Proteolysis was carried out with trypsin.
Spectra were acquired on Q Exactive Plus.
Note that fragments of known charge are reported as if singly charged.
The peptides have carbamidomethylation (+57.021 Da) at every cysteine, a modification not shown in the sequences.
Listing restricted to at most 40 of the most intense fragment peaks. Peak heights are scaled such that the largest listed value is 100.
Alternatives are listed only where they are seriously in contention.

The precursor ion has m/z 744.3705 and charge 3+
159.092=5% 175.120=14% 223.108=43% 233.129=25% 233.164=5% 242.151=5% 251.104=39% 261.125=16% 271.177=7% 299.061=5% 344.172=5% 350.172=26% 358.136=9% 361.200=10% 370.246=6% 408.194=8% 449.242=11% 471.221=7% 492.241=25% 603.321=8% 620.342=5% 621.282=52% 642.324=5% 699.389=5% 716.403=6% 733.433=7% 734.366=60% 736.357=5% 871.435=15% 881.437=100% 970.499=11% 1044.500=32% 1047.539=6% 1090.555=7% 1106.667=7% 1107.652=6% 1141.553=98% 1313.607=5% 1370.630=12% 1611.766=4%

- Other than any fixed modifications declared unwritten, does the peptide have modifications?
  Yes, the peptide has carbamylation on K5.

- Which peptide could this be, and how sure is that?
  SYVVK(+43.01)LQGGDPYFLEMWR
Confidence: fairly high, 90%

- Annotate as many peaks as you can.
  159.092 is immonium W; 175.120 is y1+; 223.108 is a2+; 233.129 is int PY-CO; 242.151 is int LQ; 251.104 is b2+; 261.125 is int PY; 271.177 is int VK(+43.01); 344.172 is y2-NH3+; 350.172 is b3+; 358.136 is int QGGD; 361.200 is y2+; 370.246 is int VVK(+43.01); 408.194 is int PYF; 449.242 is b4+; 492.241 is y3+; 603.321 is b5-NH3+; 620.342 is b5+; 621.282 is y4+; 716.403 is b6-NH3+; 733.433 is b6+; 734.366 is y5+; 881.437 is y6+; 1044.500 is y7+; 1090.555 is b10+; 1141.553 is y8+; 1313.607 is y10+; 1370.630 is y11+; 1611.766 is y13+

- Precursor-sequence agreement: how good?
  Referenced to the computed m/z of 744.3700, the error is +0.7 ppm.

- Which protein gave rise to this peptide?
  Arginine--tRNA ligase (argS, A0ABD0BUD5), residues 212 to 229.